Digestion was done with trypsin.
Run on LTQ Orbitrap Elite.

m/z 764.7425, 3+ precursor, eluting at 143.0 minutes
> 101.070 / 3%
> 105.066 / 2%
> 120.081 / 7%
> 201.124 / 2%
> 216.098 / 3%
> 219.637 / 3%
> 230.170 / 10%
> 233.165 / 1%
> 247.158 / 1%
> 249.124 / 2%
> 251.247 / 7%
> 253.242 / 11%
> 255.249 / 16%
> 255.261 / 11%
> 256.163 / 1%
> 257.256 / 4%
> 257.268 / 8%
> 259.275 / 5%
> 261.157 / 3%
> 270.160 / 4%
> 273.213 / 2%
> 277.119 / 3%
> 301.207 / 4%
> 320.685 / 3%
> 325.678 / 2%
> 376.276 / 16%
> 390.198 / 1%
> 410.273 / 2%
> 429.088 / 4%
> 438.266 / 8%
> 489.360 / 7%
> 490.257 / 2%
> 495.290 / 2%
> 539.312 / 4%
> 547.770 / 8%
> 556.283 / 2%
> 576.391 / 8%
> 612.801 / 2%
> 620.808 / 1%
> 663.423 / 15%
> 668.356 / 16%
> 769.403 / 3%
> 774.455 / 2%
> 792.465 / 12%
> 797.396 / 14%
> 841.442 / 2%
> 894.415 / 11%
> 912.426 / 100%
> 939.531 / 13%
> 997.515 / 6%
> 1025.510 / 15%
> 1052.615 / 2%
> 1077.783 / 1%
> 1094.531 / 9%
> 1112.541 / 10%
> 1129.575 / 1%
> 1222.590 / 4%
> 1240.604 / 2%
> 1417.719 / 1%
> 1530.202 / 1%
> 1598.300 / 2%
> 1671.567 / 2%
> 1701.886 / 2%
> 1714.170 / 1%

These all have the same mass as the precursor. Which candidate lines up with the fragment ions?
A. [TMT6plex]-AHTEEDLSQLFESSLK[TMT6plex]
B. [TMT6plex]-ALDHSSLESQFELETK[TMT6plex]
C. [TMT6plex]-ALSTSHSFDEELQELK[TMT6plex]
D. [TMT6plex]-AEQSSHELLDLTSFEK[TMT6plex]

Candidate A.

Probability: 99%
Fragment matches:
912.426,b6
668.356,b4
376.276,y1
663.423,y4
1025.510,b7
797.396,b5
939.531,y6
792.465,y5
894.415,b6-H2O
230.170,intact tag
1112.541,b8
1094.531,b8-H2O
438.266,b2
547.770,b8-H2O++
576.391,y3
489.360,y2
120.081,immonium F
997.515,a7
301.207,b1
270.160,b3++
1222.590,b9-H2O
539.312,b3
769.403,a5
101.070,immonium Q
216.098,SQ internal
219.637,b2++
261.157,b3-H2O++
277.119,FE internal
325.678,b4-H2O++
410.273,a2
774.455,y5-H2O
249.124,FE-CO internal
1240.604,b9
201.124,LS internal
1052.615,y7
273.213,a1
390.198,b5-H2O++
620.808,b9++